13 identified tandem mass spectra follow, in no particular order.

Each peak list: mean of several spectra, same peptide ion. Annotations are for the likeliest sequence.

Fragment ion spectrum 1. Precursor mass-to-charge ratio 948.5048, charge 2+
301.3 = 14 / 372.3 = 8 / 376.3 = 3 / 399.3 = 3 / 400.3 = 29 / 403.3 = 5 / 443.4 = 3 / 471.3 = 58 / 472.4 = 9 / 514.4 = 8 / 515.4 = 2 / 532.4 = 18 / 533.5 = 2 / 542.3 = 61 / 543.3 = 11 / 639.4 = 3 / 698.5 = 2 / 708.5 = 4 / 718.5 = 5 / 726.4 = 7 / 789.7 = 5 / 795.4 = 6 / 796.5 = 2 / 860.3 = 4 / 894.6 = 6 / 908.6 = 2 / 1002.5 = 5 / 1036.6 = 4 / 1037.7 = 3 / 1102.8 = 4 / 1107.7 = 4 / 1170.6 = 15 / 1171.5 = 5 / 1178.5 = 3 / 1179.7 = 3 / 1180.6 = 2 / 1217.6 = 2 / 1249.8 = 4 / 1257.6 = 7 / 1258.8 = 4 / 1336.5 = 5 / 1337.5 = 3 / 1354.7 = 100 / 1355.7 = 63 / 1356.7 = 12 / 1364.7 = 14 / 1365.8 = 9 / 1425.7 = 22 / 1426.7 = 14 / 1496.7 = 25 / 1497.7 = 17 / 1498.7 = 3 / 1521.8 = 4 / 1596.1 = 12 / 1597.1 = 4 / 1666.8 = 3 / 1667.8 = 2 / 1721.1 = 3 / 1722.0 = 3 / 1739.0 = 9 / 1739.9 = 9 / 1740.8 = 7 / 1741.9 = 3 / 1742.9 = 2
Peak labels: y3 at 403.3; y4 at 532.4; y8 at 860.3; y10 at 1002.5; y12 at 1170.6; y13 at 1257.6; y14 at 1354.7; y15 at 1425.7; y16 at 1496.7; b1 at 301.3; b2 at 400.3; b3 at 471.3; b4 at 542.3; b5 at 639.4; b6 at 726.4; b8 at 894.6; b10 at 1036.6; b11 at 1107.7; b12 at 1178.5; b13 at 1249.8; b14 at 1364.7; b6-H2O at 708.5; a2 at 372.3; a3 at 443.4; a6 at 698.5; b3 isotope at 472.4; y4 isotope at 533.5; b4 isotope at 543.3; b10 isotope at 1037.7; y12 isotope at 1171.5; b12 isotope at 1179.7; y13 isotope at 1258.8; y14 isotope at 1355.7; b14 isotope at 1365.8; y15 isotope at 1426.7; y16 isotope at 1497.7
Proposed peptides:
- [+229.1629]-AVAAPSPAAAAAADEVER [0.99]
Share of listed intensity explained: 81%
Cleavages seen: 13 of 17

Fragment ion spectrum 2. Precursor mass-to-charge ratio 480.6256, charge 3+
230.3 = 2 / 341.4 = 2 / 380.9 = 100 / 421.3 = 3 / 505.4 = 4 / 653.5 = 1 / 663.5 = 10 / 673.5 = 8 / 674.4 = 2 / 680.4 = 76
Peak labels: y2 at 505.4; y4 at 663.5; y5++ at 380.9; b4 at 680.4; y6-H2O++ at 421.3
Proposed peptides:
- [+229.1629]-TIHVPTGEK[+229.1629] [0.90]
Share of listed intensity explained: 93%
Cleavages seen: 3 of 8

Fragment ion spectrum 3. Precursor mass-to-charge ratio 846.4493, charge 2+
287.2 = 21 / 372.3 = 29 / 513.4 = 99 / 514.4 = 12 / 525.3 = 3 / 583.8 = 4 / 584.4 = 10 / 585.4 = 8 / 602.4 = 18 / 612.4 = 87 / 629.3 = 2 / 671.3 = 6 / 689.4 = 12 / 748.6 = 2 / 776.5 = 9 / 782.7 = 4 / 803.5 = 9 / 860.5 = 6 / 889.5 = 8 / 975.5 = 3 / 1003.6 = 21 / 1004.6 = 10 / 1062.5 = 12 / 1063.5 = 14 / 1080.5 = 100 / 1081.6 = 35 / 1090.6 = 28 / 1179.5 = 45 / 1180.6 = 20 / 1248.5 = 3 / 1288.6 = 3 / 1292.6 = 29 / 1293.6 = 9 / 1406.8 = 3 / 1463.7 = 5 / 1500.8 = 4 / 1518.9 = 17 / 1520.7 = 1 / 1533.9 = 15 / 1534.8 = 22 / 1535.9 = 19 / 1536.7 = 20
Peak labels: y5 at 602.4; y6 at 689.4; y7 at 803.5; y8 at 860.5; y10 at 1080.5; y11 at 1179.5; y12 at 1292.6; b1 at 287.2; b3 at 513.4; b4 at 612.4; b7 at 889.5; b8 at 1003.6; b9 at 1090.6; b11 at 1288.6; y6-H2O at 671.3; y10-H2O at 1062.5; y10-NH3 at 1063.5; b13-NH3 at 1500.8; a2 at 372.3; a4 at 584.4; a8 at 975.5; b3 isotope at 514.4; b8 isotope at 1004.6; y10 isotope at 1081.6; y11 isotope at 1180.6; y12 isotope at 1293.6
Proposed peptides:
- [+229.1629]-GLLVYGGNSPTNDR [0.99]
Share of listed intensity explained: 83%
Cleavages seen: 9 of 13

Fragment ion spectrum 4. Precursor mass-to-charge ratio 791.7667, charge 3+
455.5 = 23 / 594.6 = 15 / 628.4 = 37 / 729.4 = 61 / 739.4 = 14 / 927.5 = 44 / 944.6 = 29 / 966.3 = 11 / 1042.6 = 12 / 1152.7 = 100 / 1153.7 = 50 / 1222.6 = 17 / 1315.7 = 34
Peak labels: y3 at 628.4; y4 at 729.4; y6 at 944.6; b8 at 1152.7; b9 at 1315.7; y6-NH3 at 927.5; b8 isotope at 1153.7
Proposed peptides:
- [+229.1629]-TLFFTSLLYNNTTDHK[+229.1629] [0.90]
Share of listed intensity explained: 79%
Cleavages seen: 5 of 15

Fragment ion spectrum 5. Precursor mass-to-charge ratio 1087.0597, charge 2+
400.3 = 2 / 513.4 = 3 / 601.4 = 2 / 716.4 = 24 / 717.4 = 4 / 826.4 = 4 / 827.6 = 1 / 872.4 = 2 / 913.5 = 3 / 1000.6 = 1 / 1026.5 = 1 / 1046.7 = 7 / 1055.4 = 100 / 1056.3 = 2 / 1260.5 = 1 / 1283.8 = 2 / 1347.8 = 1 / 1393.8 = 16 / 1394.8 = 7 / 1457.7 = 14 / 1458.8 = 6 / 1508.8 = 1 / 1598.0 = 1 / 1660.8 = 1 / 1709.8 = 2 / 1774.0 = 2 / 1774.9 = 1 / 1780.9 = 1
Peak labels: y3 at 400.3; y4 at 513.4; y7 at 826.4; y8 at 913.5; y13 at 1457.7; b4 at 601.4; b5 at 716.4; b8 at 1000.6; b11 at 1347.8; b14 at 1660.8; b15 at 1774.0; b5 isotope at 717.4; y7 isotope at 827.6; y13 isotope at 1458.8; b15 isotope at 1774.9
Proposed peptides:
- [+229.1629]-VGSQN[+0.9840]GVQM[+15.9949]LSPSEIPQR [0.99]
Share of listed intensity explained: 33%
Cleavages seen: 7 of 17
Taxon: Zea mays

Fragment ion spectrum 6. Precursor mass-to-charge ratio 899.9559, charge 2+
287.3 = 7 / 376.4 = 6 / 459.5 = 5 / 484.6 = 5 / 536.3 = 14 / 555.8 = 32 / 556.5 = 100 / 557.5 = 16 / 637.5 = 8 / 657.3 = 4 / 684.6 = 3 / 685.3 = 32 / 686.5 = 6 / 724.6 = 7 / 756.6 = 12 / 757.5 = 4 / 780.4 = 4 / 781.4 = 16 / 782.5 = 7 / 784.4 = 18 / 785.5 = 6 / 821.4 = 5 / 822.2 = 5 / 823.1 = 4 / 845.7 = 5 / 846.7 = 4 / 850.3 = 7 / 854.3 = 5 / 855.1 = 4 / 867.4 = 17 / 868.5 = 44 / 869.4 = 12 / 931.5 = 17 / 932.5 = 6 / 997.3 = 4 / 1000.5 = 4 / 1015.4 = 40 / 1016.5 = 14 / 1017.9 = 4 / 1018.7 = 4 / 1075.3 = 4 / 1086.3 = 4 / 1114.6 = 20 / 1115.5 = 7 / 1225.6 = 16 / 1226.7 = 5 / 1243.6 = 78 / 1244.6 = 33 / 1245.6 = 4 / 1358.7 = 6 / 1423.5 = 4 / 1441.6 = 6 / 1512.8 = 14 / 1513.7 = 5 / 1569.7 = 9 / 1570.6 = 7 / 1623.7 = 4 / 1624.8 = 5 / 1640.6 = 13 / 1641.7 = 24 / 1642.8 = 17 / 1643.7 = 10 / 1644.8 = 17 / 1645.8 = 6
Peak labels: y1 at 376.4; y2 at 536.3; y3 at 637.5; y4 at 724.6; y5 at 781.4; y6 at 868.5; y7 at 1015.4; y8 at 1114.6; y9 at 1243.6; y10 at 1358.7; y12 at 1512.8; b1 at 287.3; b4 at 556.5; b5 at 685.3; b6 at 784.4; b7 at 931.5; b12 at 1423.5; y6-H2O at 850.3; y9-H2O at 1225.6; b8-H2O at 1000.5; a5 at 657.3; b4 isotope at 557.5; b5 isotope at 686.5; y5 isotope at 782.5; b6 isotope at 785.5; y6 isotope at 869.4; b7 isotope at 932.5; y7 isotope at 1016.5; y8 isotope at 1115.5; y9-H2O isotope at 1226.7; y9 isotope at 1244.6; y12 isotope at 1513.7
Proposed peptides:
- [+229.1629]-GPGDEVFSGSTC[+57.0215]K[+229.1629] [0.99]
Share of listed intensity explained: 69%
Cleavages seen: 11 of 12

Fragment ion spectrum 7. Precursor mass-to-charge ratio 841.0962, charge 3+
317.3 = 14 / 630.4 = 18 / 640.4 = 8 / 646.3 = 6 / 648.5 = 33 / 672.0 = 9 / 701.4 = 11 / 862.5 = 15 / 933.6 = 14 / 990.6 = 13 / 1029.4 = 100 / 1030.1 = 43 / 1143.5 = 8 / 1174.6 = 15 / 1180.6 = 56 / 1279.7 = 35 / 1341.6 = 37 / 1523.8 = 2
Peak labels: y3 at 317.3; y6 at 648.5; y8 at 862.5; y9 at 933.6; y11 at 1180.6; y12 at 1279.7; y12++ at 640.4; b5 at 701.4; b9 at 1143.5; b11 at 1341.6; b18++ at 1029.4; b4 or y6-H2O at 630.4
Proposed peptides:
- [+229.1629]-ASLEAQC[+57.0215]PGVVSC[+57.0215]ADVLAFAAR [0.90]
Share of listed intensity explained: 80%
Cleavages seen: 9 of 21

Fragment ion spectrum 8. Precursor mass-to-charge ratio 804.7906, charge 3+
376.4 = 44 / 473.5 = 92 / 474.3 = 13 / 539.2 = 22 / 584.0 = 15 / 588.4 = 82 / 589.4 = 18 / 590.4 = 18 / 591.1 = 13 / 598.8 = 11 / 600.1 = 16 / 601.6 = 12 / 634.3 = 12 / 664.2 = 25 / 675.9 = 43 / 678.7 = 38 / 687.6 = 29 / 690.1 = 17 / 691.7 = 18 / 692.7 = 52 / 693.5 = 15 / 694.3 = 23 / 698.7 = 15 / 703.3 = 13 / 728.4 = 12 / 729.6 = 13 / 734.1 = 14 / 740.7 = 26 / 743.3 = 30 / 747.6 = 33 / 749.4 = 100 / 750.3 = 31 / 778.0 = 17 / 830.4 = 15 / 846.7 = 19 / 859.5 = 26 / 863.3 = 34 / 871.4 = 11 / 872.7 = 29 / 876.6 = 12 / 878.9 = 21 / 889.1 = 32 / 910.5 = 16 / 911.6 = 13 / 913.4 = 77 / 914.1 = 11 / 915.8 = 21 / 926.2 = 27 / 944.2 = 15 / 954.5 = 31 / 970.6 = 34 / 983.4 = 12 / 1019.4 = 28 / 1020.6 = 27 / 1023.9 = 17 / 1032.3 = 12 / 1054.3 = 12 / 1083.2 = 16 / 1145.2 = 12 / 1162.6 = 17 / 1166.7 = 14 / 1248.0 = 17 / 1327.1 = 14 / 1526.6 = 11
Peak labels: y1 at 376.4; y2 at 473.5; y3 at 588.4; y4 at 687.6; y6 at 915.8; b4 at 698.7; b8++ at 598.8; b11++ at 749.4; b13++ at 863.3; b14++ at 913.4; b15++ at 970.6; b16++ at 1019.4; y9-H2O++ at 600.1; b11-H2O++ at 740.7; y2 isotope at 474.3; y3 isotope at 589.4
Proposed peptides:
- [+229.1629]-NILQQLQEMGIIDVDPK[+229.1629] [0.90]
Share of listed intensity explained: 40%
Cleavages seen: 7 of 16

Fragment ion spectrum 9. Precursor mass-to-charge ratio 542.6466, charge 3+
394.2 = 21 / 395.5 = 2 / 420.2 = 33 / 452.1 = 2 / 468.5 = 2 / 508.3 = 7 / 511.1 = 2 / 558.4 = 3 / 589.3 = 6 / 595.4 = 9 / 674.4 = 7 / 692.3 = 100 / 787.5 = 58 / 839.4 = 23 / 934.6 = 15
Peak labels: y4 at 508.3; y5 at 595.4; y6 at 692.3; y7 at 839.4; y7++ at 420.2; b3 at 589.3; b5 at 787.5; b5++ at 394.2; b6 at 934.6; y6-H2O at 674.4
Proposed peptides:
- [+229.1629]-LFVVVFPSFGER [0.90]
Share of listed intensity explained: 96%
Cleavages seen: 5 of 11
Taxon: Zea mays

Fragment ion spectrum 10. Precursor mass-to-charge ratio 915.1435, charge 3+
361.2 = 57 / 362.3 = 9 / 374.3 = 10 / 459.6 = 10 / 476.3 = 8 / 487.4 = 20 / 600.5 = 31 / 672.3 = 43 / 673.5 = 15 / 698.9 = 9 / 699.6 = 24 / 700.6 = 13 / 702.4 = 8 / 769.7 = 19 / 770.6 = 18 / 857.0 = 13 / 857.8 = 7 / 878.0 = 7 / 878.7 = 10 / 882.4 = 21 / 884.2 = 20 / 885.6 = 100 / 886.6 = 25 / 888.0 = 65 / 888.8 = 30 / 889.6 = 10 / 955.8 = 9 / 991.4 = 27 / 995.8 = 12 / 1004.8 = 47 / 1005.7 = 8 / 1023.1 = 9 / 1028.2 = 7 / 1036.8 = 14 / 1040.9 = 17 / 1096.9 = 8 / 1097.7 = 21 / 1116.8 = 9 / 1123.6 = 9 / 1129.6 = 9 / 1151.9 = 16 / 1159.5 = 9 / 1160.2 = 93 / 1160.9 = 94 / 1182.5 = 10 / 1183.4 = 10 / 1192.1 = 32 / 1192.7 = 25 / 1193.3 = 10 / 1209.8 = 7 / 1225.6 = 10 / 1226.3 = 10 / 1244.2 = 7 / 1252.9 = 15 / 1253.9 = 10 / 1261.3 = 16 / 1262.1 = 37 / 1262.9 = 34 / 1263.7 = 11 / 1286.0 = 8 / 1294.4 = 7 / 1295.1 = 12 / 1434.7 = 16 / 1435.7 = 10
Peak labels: y3 at 361.2; y4 at 476.3; y6 at 672.3; y8 at 1116.8; y11++ at 769.7; y16++ at 1023.1; b2 at 374.3; b3 at 487.4; b4 at 600.5; b5 at 699.6; b7 at 885.6; b15++ at 1036.8; b18++ at 1192.1; b18-H2O++ at 1183.4; y3 isotope at 362.3; y6 isotope at 673.5; b5 isotope at 700.6; b7 isotope at 886.6
Proposed peptides:
- [+229.1629]-SGILVADM[+15.9949]SSNFC[+57.0215]SK[+229.1629]PVDVSR [0.99]
Share of listed intensity explained: 34%
Cleavages seen: 10 of 20

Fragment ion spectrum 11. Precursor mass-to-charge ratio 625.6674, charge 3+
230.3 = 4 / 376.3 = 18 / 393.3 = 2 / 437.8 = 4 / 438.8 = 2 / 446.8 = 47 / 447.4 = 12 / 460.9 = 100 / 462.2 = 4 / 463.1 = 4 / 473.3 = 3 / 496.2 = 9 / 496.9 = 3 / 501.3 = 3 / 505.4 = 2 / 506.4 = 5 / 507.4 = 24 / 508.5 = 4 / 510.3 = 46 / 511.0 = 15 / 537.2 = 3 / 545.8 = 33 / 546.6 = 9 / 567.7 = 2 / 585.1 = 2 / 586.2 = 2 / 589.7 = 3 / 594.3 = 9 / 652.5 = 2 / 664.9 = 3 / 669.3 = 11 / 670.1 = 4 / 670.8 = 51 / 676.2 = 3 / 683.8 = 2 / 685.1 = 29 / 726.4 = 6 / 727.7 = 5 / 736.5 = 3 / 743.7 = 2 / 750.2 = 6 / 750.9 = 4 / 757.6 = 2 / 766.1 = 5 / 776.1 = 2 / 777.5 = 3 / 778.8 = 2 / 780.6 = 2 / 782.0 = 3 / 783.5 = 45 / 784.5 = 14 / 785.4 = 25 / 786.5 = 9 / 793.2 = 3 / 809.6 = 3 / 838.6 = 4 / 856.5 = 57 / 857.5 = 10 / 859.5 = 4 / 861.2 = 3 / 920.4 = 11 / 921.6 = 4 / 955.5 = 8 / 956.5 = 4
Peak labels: y1 at 376.3; y2 at 507.4; y4 at 785.4; y5 at 856.5; y6 at 955.5; b1 at 393.3; b2 at 506.4; b3 at 669.3; b4 at 726.4; b5 at 783.5; b6 at 920.4; b6++ at 460.9; b7++ at 510.3; b8++ at 545.8; b10++ at 685.1; b9-H2O++ at 594.3; y2 isotope at 508.5; b5 isotope at 784.5; y4 isotope at 786.5; y5 isotope at 857.5; b6 isotope at 921.6; y6 isotope at 956.5
Proposed peptides:
- [+229.1629]-YIYGGHVADYMK[+229.1629] [0.99]
Share of listed intensity explained: 65%
Cleavages seen: 10 of 11

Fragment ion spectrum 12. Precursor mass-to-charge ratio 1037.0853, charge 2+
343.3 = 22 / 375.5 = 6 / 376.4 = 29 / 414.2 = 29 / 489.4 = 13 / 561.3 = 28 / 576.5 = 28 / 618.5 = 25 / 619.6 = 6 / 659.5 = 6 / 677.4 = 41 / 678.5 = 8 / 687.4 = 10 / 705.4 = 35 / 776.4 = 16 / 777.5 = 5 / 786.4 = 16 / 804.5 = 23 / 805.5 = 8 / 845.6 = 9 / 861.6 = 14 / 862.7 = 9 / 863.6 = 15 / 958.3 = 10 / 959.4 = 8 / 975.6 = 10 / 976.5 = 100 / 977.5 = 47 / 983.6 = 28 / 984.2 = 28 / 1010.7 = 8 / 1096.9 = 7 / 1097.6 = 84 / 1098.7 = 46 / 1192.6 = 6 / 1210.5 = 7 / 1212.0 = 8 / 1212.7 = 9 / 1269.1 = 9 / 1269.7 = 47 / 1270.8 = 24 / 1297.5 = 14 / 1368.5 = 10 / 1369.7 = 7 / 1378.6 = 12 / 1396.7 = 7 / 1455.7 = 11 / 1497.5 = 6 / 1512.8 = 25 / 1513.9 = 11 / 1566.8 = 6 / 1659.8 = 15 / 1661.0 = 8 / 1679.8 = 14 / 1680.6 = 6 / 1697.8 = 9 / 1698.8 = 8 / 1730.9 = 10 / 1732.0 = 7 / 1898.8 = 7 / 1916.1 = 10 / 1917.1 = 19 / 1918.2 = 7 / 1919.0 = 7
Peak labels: y1 at 376.4; y2 at 489.4; y3 at 576.5; y4 at 677.4; y6 at 863.6; y7 at 1010.7; y8 at 1097.6; y9 at 1212.7; y10 at 1269.7; y12 at 1455.7; y13 at 1512.8; y14 at 1659.8; y15 at 1730.9; b1 at 343.3; b2 at 414.2; b3 at 561.3; b4 at 618.5; b5 at 705.4; b6 at 804.5; b7 at 861.6; b8 at 976.5; b10 at 1210.5; b11 at 1297.5; b12 at 1396.7; b15 at 1697.8; y4-H2O at 659.5; y6-H2O at 845.6; b5-H2O at 687.4; b6-H2O at 786.4; b10-H2O at 1192.6; b14-H2O at 1566.8; b15-H2O at 1679.8; y5 or a6 at 776.4; b4 isotope at 619.6; y4 isotope at 678.5; b6 isotope at 805.5; b7 isotope at 862.7; b8 isotope at 977.5; y8 isotope at 1098.7; y10 isotope at 1270.8; y13 isotope at 1513.9; y14 isotope at 1661.0; b15 isotope at 1698.8; y15 isotope at 1732.0
Proposed peptides:
- [+229.1629]-LAFGSVGDSFSVTSIK[+229.1629] [0.99]
Share of listed intensity explained: 81%
Cleavages seen: 15 of 15
Taxon: Zea mays

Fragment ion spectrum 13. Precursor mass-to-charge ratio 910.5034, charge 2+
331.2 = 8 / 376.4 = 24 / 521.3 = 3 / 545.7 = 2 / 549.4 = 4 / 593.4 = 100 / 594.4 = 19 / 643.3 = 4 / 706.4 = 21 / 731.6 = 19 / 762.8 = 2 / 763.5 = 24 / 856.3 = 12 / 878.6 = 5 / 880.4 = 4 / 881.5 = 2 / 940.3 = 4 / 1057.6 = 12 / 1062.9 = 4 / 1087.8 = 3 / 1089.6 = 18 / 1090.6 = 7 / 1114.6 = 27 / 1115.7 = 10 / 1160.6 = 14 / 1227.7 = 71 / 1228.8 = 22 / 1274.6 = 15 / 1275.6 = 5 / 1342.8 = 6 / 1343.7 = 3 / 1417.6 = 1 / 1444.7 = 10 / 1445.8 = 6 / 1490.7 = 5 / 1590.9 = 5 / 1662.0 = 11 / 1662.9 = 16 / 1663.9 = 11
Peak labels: y1 at 376.4; y5 at 731.6; y7 at 1057.6; y8 at 1114.6; y9 at 1227.7; y10 at 1342.8; b1 at 331.2; b3 at 593.4; b4 at 706.4; b5 at 763.5; b7 at 1089.6; b8 at 1160.6; b9 at 1274.6; b11 at 1444.7; y4-NH3 at 643.3; b3 isotope at 594.4; b7 isotope at 1090.6; y8 isotope at 1115.7; y9 isotope at 1228.8; b9 isotope at 1275.6; y10 isotope at 1343.7; b11 isotope at 1445.8
Proposed peptides:
- [+229.1629]-TFDLGYYANVAK[+229.1629] [0.99]
Share of listed intensity explained: 83%
Cleavages seen: 9 of 11

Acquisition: Sample: Zea mays. Fragmentation: CID. Low-resolution MS/MS; allow 0.5 m/z on fragment masses.